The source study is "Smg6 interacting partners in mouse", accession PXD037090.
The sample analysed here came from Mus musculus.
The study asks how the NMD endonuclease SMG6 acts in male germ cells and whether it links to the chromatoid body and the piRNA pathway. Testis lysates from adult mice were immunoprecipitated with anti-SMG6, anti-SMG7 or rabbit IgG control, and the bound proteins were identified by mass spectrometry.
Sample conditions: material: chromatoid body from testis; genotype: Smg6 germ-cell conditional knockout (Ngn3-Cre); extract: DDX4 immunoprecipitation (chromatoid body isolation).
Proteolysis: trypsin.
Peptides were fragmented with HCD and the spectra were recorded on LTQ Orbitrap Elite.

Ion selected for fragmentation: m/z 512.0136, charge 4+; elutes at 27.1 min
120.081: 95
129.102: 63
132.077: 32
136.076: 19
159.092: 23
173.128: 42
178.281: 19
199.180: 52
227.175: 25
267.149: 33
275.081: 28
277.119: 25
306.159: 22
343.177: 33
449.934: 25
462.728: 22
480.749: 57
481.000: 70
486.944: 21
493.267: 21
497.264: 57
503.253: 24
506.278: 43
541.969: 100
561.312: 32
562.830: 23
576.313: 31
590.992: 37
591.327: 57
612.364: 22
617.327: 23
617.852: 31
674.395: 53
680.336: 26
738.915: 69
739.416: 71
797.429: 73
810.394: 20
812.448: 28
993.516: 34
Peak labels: 120.081 (imm. F) | 199.180 (int. II-CO) | 227.175 (int. II) | 275.081 (b2) | 277.119 (int. FE) | 306.159 (y2) | 449.934 (y11^3+) | 497.264 (y8^2+) | 506.278 (y4) | 541.969 (y13^3+) | 561.312 (y9^2+) | 590.992 (y14^3+) | 591.327 (y14^3+ isotope) | 617.852 (y10^2+) | 674.395 (y11^2+) | 738.915 (y12^2+) | 739.416 (y12^2+ isotope) | 812.448 (y13^2+) | 993.516 (y8)
Peptide call: NC[Carbamidomethyl]FFEIIKPFDKSIMR
Assignment confidence: 99%
Modifications: carbamidomethylation on C2
Chemical formula: C94H145N23O24S2
Monoisotopic mass: 2044.0274 Da
Matched intensity: 56%
Bonds covered: 9 of 15
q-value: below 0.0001
Organism: Mus musculus
Residues the ladder does not order: N1-C2, P9-K12, S13-I14, M15-R16